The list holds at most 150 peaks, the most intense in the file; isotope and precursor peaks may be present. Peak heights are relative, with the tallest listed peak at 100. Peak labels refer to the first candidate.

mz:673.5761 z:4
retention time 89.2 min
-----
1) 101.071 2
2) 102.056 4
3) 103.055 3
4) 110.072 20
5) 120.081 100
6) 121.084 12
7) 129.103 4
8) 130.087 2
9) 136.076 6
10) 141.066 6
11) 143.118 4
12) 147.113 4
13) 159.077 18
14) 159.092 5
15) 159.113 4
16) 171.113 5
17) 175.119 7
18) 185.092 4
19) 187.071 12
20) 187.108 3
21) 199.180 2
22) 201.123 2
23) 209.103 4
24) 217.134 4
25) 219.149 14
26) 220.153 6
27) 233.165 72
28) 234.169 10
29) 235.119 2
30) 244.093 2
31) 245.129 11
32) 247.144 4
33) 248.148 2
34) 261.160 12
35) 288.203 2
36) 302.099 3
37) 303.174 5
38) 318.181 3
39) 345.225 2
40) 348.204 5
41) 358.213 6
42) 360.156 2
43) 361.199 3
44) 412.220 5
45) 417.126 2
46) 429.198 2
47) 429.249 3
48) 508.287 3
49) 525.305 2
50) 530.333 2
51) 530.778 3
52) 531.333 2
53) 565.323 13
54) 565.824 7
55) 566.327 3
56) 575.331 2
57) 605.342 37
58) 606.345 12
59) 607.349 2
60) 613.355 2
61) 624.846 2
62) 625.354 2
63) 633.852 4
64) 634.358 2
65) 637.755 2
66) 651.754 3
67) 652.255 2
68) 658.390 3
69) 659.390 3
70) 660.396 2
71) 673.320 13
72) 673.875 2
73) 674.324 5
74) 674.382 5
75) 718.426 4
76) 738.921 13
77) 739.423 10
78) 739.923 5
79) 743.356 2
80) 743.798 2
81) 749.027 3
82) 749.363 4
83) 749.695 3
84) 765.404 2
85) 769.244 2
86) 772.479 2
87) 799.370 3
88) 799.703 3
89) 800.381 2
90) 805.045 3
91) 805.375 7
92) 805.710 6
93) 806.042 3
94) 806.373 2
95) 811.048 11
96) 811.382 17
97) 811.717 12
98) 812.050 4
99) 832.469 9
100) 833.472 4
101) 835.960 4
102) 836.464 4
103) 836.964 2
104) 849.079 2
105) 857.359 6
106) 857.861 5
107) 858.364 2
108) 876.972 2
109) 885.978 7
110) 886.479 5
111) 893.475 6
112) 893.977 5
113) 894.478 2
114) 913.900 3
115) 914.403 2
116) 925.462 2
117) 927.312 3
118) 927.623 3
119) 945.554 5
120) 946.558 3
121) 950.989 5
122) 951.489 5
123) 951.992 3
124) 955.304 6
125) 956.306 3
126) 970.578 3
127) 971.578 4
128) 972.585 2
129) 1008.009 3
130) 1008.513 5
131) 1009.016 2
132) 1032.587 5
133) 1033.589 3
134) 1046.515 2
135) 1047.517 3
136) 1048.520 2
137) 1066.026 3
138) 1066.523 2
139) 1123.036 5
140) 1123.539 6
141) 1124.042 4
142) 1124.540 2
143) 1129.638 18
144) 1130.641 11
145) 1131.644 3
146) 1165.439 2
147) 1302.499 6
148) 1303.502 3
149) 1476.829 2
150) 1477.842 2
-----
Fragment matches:
m/z 102.056: immonium E
m/z 110.072: immonium H
m/z 120.081: immonium F
m/z 121.084: immonium F isotope
m/z 136.076: immonium Y
m/z 143.118: int IG-CO
m/z 159.077: int GE-CO
m/z 171.113: int IG
m/z 175.119: y1
m/z 185.092: int PS
m/z 187.071: int GE
m/z 201.123: int SL
m/z 233.165: a2
m/z 234.169: a2 isotope
m/z 235.119: int HP
m/z 261.160: b2
m/z 288.203: y2
m/z 302.099: int GED
m/z 303.174: y5(2+)
m/z 318.181: b3
m/z 345.225: y3
m/z 348.204: int HPL
m/z 412.220: int PSLN
m/z 417.126: int GEDD
m/z 508.287: y4
m/z 525.305: int PSLNI
m/z 565.323: y10(2+)
m/z 565.824: y10(2+) isotope
m/z 566.327: y10(2+) 2nd isotope
m/z 605.342: y5
m/z 606.345: y5 isotope
m/z 607.349: y5 2nd isotope
m/z 624.846: y11-H2O(2+)
m/z 625.354: y11-H2O(2+) isotope
m/z 633.852: y11(2+)
m/z 634.358: y11(2+) isotope
m/z 718.426: y6
m/z 738.921: y13(2+)
m/z 739.423: y13(2+) isotope
m/z 739.923: y13(2+) 2nd isotope
m/z 749.027: y20(3+)
m/z 749.363: y20(3+) isotope
m/z 749.695: y20(3+) 2nd isotope
m/z 811.048: y22(3+)
m/z 811.382: y22(3+) isotope
m/z 811.717: y22(3+) 2nd isotope
m/z 812.050: y22(3+) 3rd isotope
m/z 832.469: y7
m/z 833.472: y7 isotope
m/z 835.960: y15(2+)
m/z 836.464: y15(2+) isotope
m/z 836.964: y15(2+) 2nd isotope
m/z 893.475: y16(2+)
m/z 893.977: y16(2+) isotope
m/z 894.478: y16(2+) 2nd isotope
m/z 945.554: y8
m/z 946.558: y8 isotope
m/z 950.989: y17(2+)
m/z 951.489: y17(2+) isotope
m/z 951.992: y17(2+) 2nd isotope
m/z 1008.009: y18(2+)
m/z 1008.513: y18(2+) isotope
m/z 1009.016: y18(2+) 2nd isotope
m/z 1032.587: y9
m/z 1033.589: y9 isotope
m/z 1123.036: y20(2+)
m/z 1123.539: y20(2+) isotope
m/z 1124.042: y20(2+) 2nd isotope
m/z 1124.540: y20(2+) 3rd isotope
m/z 1129.638: y10
m/z 1130.641: y10 isotope
m/z 1131.644: y10 2nd isotope
m/z 1476.829: y13
m/z 1477.842: y13 isotope
Candidate: FIGEDDNDDGHPLHPSLNIPYGIR, 99%
Modifications: none; Elemental formula: C119H175N33O39; Calculated mass: 2690.2725 Da; Bonds covered: 19 of 23; Source protein: Proline-rich protein 27 (PRR27, Q6MZM9); Residues: 22-45; Residues whose order the peaks leave open: F1-I2, G10-H11, P12-L13

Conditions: The sample is from Homo sapiens. Conditions of this sample: material: saliva; clinical group: healthy; fraction: 3. Frag. method: HCD.